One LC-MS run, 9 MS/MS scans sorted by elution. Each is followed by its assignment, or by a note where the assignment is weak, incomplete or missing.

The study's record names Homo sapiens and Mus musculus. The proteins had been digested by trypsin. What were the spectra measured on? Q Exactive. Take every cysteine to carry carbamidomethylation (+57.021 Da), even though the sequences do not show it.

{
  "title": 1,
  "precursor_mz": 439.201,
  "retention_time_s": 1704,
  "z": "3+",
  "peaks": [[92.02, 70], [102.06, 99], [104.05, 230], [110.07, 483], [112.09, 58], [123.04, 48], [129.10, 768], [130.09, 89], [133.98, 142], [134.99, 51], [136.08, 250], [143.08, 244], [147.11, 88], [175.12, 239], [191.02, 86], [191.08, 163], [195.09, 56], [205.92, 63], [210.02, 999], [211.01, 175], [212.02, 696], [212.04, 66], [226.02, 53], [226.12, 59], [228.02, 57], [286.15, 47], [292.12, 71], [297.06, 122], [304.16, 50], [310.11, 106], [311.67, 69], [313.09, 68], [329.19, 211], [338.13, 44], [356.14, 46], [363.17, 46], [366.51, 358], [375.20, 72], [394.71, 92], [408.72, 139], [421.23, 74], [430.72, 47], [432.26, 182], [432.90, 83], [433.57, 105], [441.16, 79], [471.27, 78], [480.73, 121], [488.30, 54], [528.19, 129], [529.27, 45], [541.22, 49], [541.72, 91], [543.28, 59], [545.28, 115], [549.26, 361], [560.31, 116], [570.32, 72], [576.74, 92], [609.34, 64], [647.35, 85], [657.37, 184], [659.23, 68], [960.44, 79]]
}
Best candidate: SMHGDMPQKER
Estimated probability: 99%
Modified residues: none | Bonds covered: 8 of 10 | Order taken from the database: S1-M2, G4-D5
Peak labels: y1+ (175.12), y2+ (304.16), y3+ (432.26), y4+ (560.31), y5+ (657.37), y5++ (329.19), y6++ (394.71), y8+ (960.44), y8++ (480.73), y9++ (549.26), y9+++ (366.51), b3+ (356.14), b5+ (528.19), b6+ (659.23), y2-H2O+ (286.15), y4-NH3+ (543.28), b3-H2O+ (338.13), a2+ (191.08), internal-HGD (310.11), internal-MHGD (441.16), Imm-E (102.06), Imm-M (104.05), Imm-H (110.07), Imm-R-NH3 (112.09)

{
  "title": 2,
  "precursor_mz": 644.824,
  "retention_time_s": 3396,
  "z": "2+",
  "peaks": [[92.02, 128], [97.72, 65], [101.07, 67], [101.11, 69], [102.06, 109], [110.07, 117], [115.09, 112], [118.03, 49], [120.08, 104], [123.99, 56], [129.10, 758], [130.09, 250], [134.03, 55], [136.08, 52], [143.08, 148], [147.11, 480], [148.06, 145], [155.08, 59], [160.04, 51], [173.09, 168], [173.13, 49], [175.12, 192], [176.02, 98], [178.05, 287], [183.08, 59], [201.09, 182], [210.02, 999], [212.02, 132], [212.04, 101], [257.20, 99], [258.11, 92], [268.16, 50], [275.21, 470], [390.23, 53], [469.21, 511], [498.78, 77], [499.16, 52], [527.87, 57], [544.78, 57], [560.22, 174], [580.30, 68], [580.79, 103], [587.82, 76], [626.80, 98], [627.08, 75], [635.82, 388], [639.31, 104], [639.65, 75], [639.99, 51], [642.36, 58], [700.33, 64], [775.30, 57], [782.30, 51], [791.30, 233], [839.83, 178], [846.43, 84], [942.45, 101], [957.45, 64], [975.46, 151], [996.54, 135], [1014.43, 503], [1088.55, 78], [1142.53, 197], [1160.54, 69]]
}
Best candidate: EAIEGTYIDKK with a sodium ion in place of a proton (+21.982 Da); the site is not settled
Estimated probability: 90%
Peak labels: y1+ (147.11), y2+ (275.21), y3+ (390.23), y8+ (975.46), y9+ (1088.55), y9++ (544.78), y10++ (580.30), b2+ (201.09), b9+ (1014.43), b10+ (1142.53), y1-H2O+ (129.10), y1-NH3+ (130.09), y2-H2O+ (257.20), b2-H2O+ (183.08), a1+ (102.06), a2+ (173.09), precursor-H2O++ (635.82), Imm-K (101.11), Imm-Y (136.08)

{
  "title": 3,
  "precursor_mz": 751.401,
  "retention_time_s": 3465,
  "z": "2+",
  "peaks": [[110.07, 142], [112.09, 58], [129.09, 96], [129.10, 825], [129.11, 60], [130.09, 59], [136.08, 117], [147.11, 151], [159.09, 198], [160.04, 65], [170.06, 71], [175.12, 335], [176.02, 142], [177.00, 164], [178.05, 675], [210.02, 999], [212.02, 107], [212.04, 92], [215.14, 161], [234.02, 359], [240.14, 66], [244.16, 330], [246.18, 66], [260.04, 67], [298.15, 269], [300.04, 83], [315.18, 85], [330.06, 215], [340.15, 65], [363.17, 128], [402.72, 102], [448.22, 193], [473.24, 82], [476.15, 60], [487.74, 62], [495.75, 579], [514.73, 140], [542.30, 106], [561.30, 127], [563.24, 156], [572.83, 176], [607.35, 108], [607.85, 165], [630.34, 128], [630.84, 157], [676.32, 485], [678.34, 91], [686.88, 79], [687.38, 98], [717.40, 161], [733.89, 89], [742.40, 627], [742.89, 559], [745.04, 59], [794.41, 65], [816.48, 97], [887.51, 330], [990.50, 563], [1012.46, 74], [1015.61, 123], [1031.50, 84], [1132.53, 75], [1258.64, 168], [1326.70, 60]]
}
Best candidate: ELDEKAVRPGYPK
Estimated probability: 99%
Modified residues: none | Bonds covered: 10 of 12 | Order taken from the database: P9-Y11
Peak labels: y1+ (147.11), y2+ (244.16), y5+ (561.30), y6+ (717.40), y7+ (816.48), y8+ (887.51), y9+ (1015.61), y10++ (572.83), y11++ (630.34), y12++ (686.88), b11+ (1258.64), b12++ (678.34), y1-H2O+ (129.10), y1-NH3+ (130.09), b3-H2O+ (340.15), a2+ (215.14), precursor-H2O++ (742.40), precursor-NH3++ (742.89), Imm-R-NH3 (112.09), Imm-Y (136.08), y11++ isotope (630.84), y12++ isotope (687.38)

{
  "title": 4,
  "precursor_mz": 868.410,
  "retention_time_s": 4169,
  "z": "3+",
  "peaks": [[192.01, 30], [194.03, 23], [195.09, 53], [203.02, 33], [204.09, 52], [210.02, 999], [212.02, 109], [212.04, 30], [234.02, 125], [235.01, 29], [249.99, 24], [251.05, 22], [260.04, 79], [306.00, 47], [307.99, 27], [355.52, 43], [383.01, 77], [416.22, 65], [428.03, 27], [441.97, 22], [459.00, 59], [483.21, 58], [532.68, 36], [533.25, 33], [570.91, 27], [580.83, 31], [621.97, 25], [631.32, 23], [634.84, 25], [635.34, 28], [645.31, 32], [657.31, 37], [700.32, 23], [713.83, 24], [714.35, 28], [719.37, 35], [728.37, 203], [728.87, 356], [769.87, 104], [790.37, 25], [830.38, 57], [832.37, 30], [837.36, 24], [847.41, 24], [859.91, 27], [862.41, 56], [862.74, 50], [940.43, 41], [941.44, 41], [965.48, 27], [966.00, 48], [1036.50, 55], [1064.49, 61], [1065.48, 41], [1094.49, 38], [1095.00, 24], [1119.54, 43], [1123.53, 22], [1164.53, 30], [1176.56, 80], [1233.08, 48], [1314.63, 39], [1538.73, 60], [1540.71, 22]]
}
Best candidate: HGYSSPAHQVPQHGPLYQSDSGPR at M+1
Estimated probability: 90%
Modified residues: none | Bonds covered: 10 of 23 | Order taken from the database: Y3-H8, P11-Q12, P15-L16, Y17-D20, S21-R24
Peak labels: y4+ (416.22), y10+ (1119.54), y11+ (1176.56), y12++ (657.31), y14+ (1538.73), y14++ (769.87), y23++ (1233.08), b2+ (195.09), b8+ (837.36), b9++ (483.21), b10+ (1064.49), b12++ (645.31), b13++ (713.83), b16++ (847.41)

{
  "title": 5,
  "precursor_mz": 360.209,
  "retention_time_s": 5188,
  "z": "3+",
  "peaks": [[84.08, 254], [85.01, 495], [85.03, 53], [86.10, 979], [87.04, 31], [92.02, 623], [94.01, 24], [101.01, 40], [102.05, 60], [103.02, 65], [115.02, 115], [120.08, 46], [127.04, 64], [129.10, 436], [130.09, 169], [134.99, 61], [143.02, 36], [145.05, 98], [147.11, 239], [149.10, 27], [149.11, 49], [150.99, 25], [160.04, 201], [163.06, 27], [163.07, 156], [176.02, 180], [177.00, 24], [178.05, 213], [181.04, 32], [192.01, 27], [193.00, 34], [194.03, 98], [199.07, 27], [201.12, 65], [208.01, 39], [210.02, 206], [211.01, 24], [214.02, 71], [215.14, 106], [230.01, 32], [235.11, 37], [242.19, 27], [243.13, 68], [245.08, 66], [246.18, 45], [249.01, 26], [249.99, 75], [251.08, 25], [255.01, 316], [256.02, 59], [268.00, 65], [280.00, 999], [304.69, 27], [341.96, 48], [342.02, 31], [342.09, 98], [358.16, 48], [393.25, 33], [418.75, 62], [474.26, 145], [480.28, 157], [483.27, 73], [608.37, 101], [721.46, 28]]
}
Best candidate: LEDLKSFVK
Estimated probability: 99%
Modified residues: none | Bonds covered: 8 of 8 | Order taken from the database: none
Peak labels: y1+ (147.11), y2+ (246.18), y3+ (393.25), y4+ (480.28), y5+ (608.37), y5++ (304.69), y6+ (721.46), y7++ (418.75), y8++ (483.27), b2+ (243.13), b3+ (358.16), y1-H2O+ (129.10), y1-NH3+ (130.09), y8-H2O++ (474.26), a2+ (215.14), Imm-K-NH3 (84.08), Imm-L/I (86.10), Imm-E (102.05), Imm-F (120.08)

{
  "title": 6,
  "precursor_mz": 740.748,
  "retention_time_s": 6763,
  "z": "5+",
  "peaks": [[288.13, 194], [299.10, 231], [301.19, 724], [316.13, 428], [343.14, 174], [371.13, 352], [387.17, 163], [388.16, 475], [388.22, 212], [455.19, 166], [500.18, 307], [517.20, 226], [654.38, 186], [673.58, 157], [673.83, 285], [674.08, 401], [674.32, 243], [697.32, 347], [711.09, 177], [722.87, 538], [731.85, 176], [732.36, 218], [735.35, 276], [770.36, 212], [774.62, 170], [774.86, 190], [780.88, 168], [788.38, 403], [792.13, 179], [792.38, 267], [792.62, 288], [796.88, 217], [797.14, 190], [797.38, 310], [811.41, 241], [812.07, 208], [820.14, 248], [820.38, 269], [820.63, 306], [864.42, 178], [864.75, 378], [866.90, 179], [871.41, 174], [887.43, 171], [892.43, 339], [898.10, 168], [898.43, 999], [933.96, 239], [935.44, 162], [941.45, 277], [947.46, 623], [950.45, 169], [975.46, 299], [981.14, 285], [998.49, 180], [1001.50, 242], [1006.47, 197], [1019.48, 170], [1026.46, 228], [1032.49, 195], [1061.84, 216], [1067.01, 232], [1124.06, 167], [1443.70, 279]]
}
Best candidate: SNWEAGNTFTCSVLHEGLHN[+0.9840]HHTEKSLSHSPGK
Estimated probability: 75%
Peak labels: y3+ (301.19), y4+ (388.22), y13++ (722.87), y17++ (933.96), y18++ (998.49), y19++ (1067.01), y22+++ (811.41), y23+++ (864.75), y24+++ (898.43), y25+++ (947.46), y26+++ (981.14), y29+++ (1061.84), b3+ (388.16), b4+ (517.20), b3-NH3+ (371.13), b4-NH3+ (500.18), internal-WEA (387.17)

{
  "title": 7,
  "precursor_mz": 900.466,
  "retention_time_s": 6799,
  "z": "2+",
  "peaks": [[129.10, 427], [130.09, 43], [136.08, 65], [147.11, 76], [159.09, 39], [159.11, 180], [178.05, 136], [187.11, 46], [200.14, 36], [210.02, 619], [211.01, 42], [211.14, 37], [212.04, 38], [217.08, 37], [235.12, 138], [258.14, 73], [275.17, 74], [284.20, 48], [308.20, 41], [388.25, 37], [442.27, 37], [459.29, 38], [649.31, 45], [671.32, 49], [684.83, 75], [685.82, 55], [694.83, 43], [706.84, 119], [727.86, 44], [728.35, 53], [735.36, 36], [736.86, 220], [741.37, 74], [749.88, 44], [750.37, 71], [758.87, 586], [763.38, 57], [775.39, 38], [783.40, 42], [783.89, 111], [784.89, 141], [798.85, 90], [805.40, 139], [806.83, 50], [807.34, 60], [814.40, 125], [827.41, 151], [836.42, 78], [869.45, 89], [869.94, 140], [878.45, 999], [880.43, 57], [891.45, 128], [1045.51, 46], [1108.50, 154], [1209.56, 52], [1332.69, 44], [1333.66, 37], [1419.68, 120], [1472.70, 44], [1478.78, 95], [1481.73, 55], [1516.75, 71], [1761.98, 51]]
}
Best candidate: LGLPPLTPEQQEALQK, carrying a calcium ion in place of two protons (+37.947 Da) at an undetermined site
Estimated probability: 90%
Peak labels: y1+ (147.11), y2+ (275.17), y3+ (388.25), y4+ (459.29), y9+ (1108.50), y10+ (1209.56), y12+ (1419.68), y13+ (1516.75), y13++ (758.87), b3+ (284.20), y1-H2O+ (129.10), y1-NH3+ (130.09), y2-NH3+ (258.14), y4-NH3+ (442.27), y7-NH3+ (827.41), y13-H2O++ (749.88), y13-NH3++ (750.37), precursor-H2O++ (891.45), internal-LPP (308.20)

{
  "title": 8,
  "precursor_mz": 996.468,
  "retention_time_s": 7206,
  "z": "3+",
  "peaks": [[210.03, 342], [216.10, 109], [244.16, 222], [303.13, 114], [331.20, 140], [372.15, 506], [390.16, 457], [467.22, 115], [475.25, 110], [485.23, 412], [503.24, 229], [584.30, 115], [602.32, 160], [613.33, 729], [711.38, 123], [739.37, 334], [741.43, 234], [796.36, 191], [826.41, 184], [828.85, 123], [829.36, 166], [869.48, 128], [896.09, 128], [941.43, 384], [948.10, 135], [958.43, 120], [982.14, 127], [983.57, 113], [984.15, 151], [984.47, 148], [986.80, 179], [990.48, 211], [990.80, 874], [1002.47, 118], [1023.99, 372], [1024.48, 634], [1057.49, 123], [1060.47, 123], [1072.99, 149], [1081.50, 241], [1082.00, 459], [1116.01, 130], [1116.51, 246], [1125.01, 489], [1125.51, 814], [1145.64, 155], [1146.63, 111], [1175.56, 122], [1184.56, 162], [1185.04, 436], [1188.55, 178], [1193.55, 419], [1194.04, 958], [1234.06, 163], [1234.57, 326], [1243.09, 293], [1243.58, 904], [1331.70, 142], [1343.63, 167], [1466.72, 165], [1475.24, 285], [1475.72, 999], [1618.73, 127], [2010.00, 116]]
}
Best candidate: SSQSLVHSNGNTYLNWY[+79.9663]LQKAGQSPK
Estimated probability: 55%
Next best: SSQSLVHSNGNTY[+79.9663]LNWYLQKAGQSPK (30%)
Peak labels (first sequence): y2+ (244.16), y3+ (331.20), y17++ (1024.48), y18++ (1081.50), y19++ (1125.01), y20++ (1193.55), y21++ (1243.09), b3+ (303.13), b4+ (390.16), b5+ (503.24), b6+ (602.32), b7+ (739.37), b8+ (826.41), y19-H2O++ (1116.01), y19-NH3++ (1116.51), y20-H2O++ (1184.56), y20-NH3++ (1185.04), y21-NH3++ (1234.57), b4-H2O+ (372.15), b5-H2O+ (485.23), b6-H2O+ (584.30), a5+ (475.25), a7+ (711.38), precursor-H2O+++ (990.48), precursor-NH3+++ (990.80), internal-SQ (216.10), y18++ isotope (1082.00), y19++ isotope (1125.51), y20++ isotope (1194.04)

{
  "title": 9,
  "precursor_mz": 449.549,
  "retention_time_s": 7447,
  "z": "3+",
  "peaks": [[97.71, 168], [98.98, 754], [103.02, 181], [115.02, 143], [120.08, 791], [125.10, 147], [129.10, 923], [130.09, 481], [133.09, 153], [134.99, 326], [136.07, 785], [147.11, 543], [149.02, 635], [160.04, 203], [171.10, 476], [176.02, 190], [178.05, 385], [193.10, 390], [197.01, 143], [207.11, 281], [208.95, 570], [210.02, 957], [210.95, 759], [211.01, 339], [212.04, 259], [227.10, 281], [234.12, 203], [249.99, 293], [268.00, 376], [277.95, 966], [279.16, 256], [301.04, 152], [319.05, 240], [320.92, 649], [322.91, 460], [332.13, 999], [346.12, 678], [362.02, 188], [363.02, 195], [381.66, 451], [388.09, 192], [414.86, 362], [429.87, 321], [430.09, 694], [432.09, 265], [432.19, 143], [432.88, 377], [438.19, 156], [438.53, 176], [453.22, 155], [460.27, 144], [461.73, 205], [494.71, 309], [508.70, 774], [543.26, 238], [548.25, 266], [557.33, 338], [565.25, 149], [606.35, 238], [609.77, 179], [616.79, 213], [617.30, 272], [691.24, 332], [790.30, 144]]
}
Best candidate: NFYVEVPELAK with a calcium ion in place of two protons (+37.947 Da) (unlocalised)
Estimated probability: 90%
Peak labels: y1+ (147.11), y4+ (460.27), y5+ (557.33), y5++ (279.16), y8++ (461.73), y9++ (543.26), y10++ (616.79), b5+ (691.24), b6+ (790.30), y1-H2O+ (129.10), y1-NH3+ (130.09), y8-NH3++ (453.22), a2+ (234.12), Imm-F (120.08), Imm-Y (136.07), y10++ isotope (617.30)